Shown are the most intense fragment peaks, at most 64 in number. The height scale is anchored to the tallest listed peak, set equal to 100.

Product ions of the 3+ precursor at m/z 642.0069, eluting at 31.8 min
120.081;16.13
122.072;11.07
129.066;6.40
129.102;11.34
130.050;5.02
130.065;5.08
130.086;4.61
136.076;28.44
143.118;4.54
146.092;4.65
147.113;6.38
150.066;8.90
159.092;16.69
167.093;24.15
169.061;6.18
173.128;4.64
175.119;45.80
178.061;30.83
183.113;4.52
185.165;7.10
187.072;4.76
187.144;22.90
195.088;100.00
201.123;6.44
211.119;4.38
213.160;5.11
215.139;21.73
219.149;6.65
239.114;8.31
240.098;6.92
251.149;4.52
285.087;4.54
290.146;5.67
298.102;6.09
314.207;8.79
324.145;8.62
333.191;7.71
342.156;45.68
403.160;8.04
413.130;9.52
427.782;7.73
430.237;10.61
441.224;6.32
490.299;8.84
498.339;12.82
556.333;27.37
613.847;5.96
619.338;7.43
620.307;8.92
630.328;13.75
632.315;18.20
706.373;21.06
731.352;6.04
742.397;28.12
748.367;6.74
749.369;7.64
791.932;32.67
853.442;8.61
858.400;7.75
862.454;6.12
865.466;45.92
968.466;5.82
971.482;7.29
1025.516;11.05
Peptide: GHFVAGEDQESIRPLIR
Estimated confidence: 0.99
Elemental formula: C84H134N26O26
Calculated mass: 1922.9963 Da
Mass error: +1.4 ppm
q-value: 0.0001
Protein's organism: Mus musculus
Precursor neutral mass: 1922.999 Da
Assignments: 120.081 -> F immonium; 129.066 -> internal AG; 167.093 -> a2; 169.061 -> internal GE-H2O; 173.128 -> internal SI-CO; 175.119 -> y1; 183.113 -> internal SI-H2O; 187.072 -> internal GE; 195.088 -> b2; 201.123 -> internal SI; 324.145 -> b3-H2O; 342.156 -> b3; 427.782 -> y7 2+; 441.224 -> b4; 498.339 -> y4; 556.333 -> y9 2+; 613.847 -> y10 2+; 742.397 -> y13 2+; 791.932 -> y14 2+; 865.466 -> y15 2+

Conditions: Taxonomy: Mus musculus. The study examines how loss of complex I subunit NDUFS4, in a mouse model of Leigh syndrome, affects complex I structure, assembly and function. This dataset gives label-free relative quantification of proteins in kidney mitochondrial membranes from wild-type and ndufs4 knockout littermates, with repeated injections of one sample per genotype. Conditions of this sample: material: kidney mitochondrial membranes; genotype: Ndufs4 knockout (-/-); health: Leigh syndrome model; time: age 4-5 weeks. Proteolysis: trypsin. The fragmentation method was HCD, and the measurements were made on Q Exactive HF.